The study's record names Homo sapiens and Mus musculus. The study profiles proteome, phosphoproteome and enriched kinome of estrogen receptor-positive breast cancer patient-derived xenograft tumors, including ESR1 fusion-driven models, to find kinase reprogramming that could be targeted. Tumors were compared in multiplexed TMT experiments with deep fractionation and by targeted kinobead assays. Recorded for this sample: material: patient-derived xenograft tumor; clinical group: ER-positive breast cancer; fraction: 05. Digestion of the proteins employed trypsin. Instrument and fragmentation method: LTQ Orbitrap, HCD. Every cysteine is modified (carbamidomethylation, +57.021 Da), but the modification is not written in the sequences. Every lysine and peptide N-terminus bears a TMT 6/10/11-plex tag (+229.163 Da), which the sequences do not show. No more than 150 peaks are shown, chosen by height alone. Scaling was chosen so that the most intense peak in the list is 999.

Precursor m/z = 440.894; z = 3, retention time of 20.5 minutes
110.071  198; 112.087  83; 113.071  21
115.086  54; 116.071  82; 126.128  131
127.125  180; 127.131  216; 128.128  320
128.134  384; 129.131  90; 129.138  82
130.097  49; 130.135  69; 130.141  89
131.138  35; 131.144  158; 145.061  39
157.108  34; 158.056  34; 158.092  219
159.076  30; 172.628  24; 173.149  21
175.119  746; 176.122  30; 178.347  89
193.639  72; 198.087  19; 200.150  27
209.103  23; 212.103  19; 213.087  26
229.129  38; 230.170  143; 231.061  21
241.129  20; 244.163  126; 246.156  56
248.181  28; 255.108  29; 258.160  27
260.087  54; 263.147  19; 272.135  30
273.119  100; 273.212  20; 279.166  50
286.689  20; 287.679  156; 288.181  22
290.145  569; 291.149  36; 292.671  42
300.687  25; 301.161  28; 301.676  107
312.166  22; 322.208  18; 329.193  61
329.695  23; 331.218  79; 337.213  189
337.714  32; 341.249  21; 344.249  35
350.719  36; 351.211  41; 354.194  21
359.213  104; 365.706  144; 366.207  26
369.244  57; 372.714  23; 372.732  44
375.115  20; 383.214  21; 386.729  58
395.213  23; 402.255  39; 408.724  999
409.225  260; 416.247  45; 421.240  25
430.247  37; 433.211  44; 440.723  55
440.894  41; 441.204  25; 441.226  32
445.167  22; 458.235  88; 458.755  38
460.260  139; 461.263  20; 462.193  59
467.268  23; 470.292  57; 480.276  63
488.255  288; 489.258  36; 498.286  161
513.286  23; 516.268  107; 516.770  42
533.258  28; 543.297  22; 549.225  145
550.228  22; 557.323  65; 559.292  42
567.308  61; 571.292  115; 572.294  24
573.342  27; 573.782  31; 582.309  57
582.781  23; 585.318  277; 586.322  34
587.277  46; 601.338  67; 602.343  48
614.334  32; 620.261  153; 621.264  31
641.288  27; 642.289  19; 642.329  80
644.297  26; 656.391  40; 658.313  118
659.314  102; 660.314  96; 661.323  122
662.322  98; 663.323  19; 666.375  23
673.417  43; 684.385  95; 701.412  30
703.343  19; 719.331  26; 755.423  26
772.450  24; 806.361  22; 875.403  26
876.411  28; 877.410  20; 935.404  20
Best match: RESVASGDDR (confident)
Modifications: only the fixed ones
Share of listed intensity explained: 48%
Backbone bonds with an ion: 9 of 9
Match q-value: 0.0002
Protein: Microtubule-associated protein 1B (MAP1B, P46821)
Location: 990-999
Species: Homo sapiens
Precursor neutral mass: 1319.660 Da
Residues whose order the peaks leave open: none
Ions assigned:
immonium R-NH3	112.087
reporter	126.128
reporter	127.125
reporter	127.131
reporter	128.128
reporter	128.134
reporter	129.131
reporter	129.138
reporter	130.135
reporter	130.141
reporter	131.138
reporter	131.144
y1-H2O+	157.108
y1-NH3+	158.092
y1+	175.119
y1+ M+1	176.122
b1++	193.639
tag ion	230.170
b2++	258.160
int. SGD	260.087
y2-H2O+	272.135
y2-NH3+	273.119
y2+	290.145
y2+ M+1	291.149
b3-H2O++	292.671
b3++	301.676
b4++	351.211
int. SGDD	375.115
b5++	386.729
b6-H2O++	421.240
b6++	430.247
parent+++	440.894
parent+++ M+1	441.226
y4-NH3+	445.167
b7++	458.755
y4+	462.193
b2-NH3+	498.286
b8++	516.268
b8++ M+1	516.770
y5+	549.225
y5+ M+1	550.228
b9++	573.782
b3-NH3+	585.318
b3-NH3+ M+1	586.322
y6+	620.261
y6+ M+1	621.264
a4+	673.417
b4-NH3+	684.385
b4+	701.412
y7+	719.331
b5-NH3+	755.423
b5+	772.450
y8+	806.361
y9+	935.404